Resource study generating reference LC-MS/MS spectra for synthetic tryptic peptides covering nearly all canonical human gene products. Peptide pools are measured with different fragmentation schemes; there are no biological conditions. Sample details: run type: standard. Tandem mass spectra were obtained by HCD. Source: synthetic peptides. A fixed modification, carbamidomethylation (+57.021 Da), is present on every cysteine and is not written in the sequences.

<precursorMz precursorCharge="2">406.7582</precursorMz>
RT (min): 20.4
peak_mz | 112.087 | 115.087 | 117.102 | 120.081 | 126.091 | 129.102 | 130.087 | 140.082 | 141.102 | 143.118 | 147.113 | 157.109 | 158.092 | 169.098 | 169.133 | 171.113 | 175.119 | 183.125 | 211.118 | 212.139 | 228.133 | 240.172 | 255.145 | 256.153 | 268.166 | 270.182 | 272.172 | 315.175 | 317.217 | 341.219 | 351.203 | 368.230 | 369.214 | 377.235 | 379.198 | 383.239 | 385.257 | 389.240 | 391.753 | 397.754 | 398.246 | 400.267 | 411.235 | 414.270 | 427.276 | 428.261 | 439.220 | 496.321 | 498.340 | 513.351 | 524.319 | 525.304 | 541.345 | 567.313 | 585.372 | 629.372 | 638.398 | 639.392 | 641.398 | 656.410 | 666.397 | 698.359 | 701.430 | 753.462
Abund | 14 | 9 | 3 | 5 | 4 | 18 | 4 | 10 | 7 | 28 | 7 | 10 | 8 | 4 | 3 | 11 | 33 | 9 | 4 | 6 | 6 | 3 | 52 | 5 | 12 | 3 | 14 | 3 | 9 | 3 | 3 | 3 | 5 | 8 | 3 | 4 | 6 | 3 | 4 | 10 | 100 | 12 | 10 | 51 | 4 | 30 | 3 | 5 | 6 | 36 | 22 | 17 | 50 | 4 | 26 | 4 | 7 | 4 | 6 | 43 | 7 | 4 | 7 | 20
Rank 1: RASIIPR
Estimated probability: 0.99
Modified residues: none; Calculated mass: 811.5028 Da; Share of listed intensity explained: 60%; Order not shown by the fragments: none
Assigned peaks:
y1+ 175.119
y2+ 272.172
y3+ 385.257
y4+ 498.340
y5+ 585.372
y6+ 656.410
b3+ 315.175
b4+ 428.261
b5+ 541.345
b6+ 638.398
y1-H2O+ 157.109
y1-NH3+ 158.092
y2-NH3+ 255.145
y3-NH3+ 368.230
b2-NH3+ 211.118
b4-NH3+ 411.235
b5-NH3+ 524.319
a4+ 400.267
a5+ 513.351
prec-H2O++ 397.754
prec-NH3++ 398.246
R-NH3 immonium 112.087